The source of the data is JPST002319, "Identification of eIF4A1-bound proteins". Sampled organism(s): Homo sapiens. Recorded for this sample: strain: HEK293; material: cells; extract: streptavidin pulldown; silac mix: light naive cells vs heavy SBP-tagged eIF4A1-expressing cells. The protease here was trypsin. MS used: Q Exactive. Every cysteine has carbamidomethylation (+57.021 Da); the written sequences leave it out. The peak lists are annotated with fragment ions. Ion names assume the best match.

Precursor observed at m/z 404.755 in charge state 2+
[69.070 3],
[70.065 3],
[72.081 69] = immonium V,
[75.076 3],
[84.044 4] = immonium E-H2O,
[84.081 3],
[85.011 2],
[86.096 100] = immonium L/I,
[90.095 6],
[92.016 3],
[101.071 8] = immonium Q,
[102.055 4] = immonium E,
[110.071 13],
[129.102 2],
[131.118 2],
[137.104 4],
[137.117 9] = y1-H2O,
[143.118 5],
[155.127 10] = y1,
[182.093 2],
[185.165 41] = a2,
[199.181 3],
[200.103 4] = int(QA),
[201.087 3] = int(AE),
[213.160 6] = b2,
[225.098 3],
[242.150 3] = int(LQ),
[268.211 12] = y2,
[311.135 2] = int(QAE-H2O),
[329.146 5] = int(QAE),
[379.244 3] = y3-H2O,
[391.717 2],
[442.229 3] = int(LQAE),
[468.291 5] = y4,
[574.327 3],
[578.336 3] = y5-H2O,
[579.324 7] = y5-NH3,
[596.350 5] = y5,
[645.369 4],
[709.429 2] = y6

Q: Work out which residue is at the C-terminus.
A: K = lysine.

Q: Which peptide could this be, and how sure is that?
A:
  VLQAELK(+8) (prob. 0.99)

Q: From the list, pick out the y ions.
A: y1, y2, y4, y5 and y6.